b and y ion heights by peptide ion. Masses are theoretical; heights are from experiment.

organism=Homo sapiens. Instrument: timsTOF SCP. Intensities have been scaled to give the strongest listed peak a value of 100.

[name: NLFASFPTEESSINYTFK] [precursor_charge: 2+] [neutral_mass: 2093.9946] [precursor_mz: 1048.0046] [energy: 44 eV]
m/z,I(rel) %,assignment
375.203,99,b3
395.229,72,y3
446.240,91,b4
533.272,40,b5
558.292,43,y4
672.335,60,y5
680.340,100,b6
777.393,22,b7
785.419,6,y6
878.441,39,b8
959.483,22,y8
1007.483,30,b9
1088.526,42,y9
1415.669,32,y12
$$$$

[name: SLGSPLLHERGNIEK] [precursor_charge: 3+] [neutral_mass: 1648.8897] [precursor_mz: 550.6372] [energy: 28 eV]
m/z,I(rel) %,assignment
258.145,72,b3
276.155,97,y2
653.367,79,y11^2
716.405,61,y6
725.394,100,y13^2
1095.591,52,y9
$$$$

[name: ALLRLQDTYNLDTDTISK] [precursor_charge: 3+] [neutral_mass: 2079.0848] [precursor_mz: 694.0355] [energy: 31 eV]
m/z,I(rel) %,assignment
347.229,27,y3
456.269,83,b8^2
503.756,100,y9^2
563.304,52,y5
594.822,80,b10^2
651.364,65,b11^2
664.351,65,y6
695.456,52,b6
779.378,90,y7
810.483,78,b7
891.947,60,y15^2
892.462,76,y8
911.531,97,b8
948.489,63,y16^2
1006.505,7,y9
1074.594,38,b9
1188.637,23,b10
$$$$

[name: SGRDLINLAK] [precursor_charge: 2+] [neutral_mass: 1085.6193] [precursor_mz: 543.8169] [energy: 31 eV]
m/z,I(rel) %,assignment
218.150,71,y2
416.189,34,b4
445.277,46,y4
529.273,88,b5
558.361,5,y5
642.357,58,b6
671.445,54,y6
756.400,100,b7
786.472,36,y7
869.484,80,b8
940.521,39,b9
$$$$

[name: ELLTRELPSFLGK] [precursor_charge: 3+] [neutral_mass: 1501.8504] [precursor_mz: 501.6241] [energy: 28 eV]
m/z,I(rel) %,assignment
204.134,9,y2
317.218,77,y3
324.689,68,y6^2
381.231,35,y7^2
464.287,52,y4
523.803,100,y9^2
551.319,48,y5
574.327,70,y10^2
613.367,49,b5
630.869,83,y11^2
648.372,63,y6
650.369,17,b11^2
687.411,60,y12^2
742.409,41,b6
855.493,61,b7
$$$$

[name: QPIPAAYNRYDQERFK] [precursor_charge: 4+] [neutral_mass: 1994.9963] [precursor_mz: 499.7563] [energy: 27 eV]
m/z,I(rel) %,assignment
294.181,97,y2
436.255,64,b4
450.282,44,y3
493.241,98,y7^2
571.291,79,y8^2
579.325,47,y4
628.313,92,y9^2
707.383,82,y5
709.844,71,y10^2
745.363,93,y11^2
780.881,100,y12^2
829.408,69,y13^2
985.474,60,y7
$$$$

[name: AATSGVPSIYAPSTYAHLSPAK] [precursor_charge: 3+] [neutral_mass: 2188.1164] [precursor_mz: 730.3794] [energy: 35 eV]
m/z,I(rel) %,assignment
315.203,70,y3
388.183,58,b5
402.235,81,y4
443.743,59,y8^2
487.251,56,b6
494.267,91,y9^2
584.304,58,b7
586.309,64,y11^2
621.828,67,y12^2
652.378,58,y6
723.415,50,y7
784.420,69,b9
851.944,100,y16^2
947.483,47,b10
1074.558,40,y10
1171.611,79,y11
1242.648,17,y12
1405.711,55,y13
$$$$